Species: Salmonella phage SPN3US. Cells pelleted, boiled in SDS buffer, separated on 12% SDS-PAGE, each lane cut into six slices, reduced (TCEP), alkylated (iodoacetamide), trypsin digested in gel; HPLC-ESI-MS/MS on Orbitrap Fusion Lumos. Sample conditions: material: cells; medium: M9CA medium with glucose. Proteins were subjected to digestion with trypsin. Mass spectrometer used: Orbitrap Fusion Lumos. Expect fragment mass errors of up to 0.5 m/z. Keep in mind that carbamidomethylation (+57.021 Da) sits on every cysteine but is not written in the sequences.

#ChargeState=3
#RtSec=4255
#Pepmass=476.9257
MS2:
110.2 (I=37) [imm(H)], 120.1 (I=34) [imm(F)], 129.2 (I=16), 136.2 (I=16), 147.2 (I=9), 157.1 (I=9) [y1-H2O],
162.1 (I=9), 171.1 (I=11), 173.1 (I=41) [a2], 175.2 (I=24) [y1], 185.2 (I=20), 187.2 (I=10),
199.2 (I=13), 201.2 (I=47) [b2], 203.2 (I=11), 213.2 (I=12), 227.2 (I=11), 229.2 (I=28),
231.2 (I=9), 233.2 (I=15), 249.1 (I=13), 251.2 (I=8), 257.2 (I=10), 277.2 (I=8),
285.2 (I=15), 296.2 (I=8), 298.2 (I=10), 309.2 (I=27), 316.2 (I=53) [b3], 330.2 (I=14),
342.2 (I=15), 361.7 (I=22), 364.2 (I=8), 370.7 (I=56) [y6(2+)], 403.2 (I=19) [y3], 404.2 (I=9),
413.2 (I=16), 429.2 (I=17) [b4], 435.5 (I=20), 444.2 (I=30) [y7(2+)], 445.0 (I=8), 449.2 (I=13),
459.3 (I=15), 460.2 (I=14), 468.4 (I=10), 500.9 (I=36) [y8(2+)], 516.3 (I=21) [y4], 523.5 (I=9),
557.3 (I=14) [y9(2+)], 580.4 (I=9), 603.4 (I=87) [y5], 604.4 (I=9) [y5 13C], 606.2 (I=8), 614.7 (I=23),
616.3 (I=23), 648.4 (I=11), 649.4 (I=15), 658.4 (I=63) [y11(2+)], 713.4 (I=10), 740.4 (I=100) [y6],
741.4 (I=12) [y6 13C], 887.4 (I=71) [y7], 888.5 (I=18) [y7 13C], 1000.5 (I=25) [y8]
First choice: LSDILFHSLNNR
Estimated confidence: very strong, 99%
Could also be: none
Modified residues: none | Calculated monoisotopic mass: 1427.7521 Da | Precursor error: +2.2 ppm | Intensity explained: 60% | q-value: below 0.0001 | Observed mass: 1427.755 Da